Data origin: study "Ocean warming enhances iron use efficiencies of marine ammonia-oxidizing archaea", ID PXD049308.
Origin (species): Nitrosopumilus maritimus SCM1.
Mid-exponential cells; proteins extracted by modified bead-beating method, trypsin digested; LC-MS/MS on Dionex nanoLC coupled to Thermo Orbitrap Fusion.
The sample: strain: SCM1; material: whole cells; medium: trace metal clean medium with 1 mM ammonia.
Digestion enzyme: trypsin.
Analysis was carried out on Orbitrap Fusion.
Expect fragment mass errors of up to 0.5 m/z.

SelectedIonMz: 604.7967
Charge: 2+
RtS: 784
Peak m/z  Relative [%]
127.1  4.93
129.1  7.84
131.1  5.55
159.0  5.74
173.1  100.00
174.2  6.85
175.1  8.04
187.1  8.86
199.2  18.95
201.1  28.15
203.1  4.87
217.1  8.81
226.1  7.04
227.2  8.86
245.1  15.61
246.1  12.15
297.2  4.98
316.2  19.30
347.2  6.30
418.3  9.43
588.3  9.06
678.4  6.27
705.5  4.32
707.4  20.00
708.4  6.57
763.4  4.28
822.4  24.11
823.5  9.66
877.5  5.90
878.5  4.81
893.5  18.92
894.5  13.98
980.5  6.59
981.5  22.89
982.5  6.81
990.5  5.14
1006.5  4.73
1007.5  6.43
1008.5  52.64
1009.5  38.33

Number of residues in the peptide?
Its length is 12 residues.

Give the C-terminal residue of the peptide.
Residue: lysine (K).

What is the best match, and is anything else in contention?
SLDADTGMATVK
Estimated probability: 0.99

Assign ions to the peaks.
129.1 [y1-H2O], 173.1 [a2], 201.1 [b2], 316.2 [b3], 347.2 [y3], 418.3 [y4], 588.3 [y6-H2O], 707.4 [y7], 708.4 [y7 isotope], 763.4 [a8], 822.4 [y8], 823.5 [y8 isotope], 893.5 [y9], 894.5 [y9 isotope], 990.5 [y10-H2O], 1008.5 [y10], 1009.5 [y10 isotope]

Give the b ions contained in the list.
b2 and b3.

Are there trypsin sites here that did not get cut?
Missed cleavages: none.